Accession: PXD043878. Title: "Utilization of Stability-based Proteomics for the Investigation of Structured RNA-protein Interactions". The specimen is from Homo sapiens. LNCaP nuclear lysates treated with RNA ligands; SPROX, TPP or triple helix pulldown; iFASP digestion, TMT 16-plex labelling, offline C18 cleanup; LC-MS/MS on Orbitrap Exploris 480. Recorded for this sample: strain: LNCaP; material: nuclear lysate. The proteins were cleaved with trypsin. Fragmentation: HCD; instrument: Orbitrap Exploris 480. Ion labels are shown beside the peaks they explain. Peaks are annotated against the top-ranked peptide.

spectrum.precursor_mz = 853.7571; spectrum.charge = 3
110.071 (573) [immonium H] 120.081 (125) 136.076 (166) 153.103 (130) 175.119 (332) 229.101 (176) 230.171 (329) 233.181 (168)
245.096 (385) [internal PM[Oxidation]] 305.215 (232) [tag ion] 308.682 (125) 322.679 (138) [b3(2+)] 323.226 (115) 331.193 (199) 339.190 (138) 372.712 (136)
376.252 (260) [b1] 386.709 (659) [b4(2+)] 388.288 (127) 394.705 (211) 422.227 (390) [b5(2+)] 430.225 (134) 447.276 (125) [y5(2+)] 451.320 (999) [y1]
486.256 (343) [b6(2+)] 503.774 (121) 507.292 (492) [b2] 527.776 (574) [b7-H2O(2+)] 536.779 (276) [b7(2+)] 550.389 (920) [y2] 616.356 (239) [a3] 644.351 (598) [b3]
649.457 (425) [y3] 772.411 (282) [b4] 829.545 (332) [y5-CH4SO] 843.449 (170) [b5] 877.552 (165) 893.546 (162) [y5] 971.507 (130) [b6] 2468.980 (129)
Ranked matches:
  [TMTpro]-AMHQAQTMEGCSSPM[Oxidation]VVK[TMTpro] - fairly high
  [TMTpro]-AMHQAQTM[Oxidation]EGCSSPMVVK[TMTpro] - very low
The site of the modification is ambiguous.
Calculated monoisotopic mass: 2558.2611 Da
Precursor mass error: -4.5 ppm
Matched intensity: 74%
Backbone bonds with an ion: 11 of 17
Species: Homo sapiens
Observed mass: 2558.249 Da
Stretches of unproven order: M8-S13, P14-M15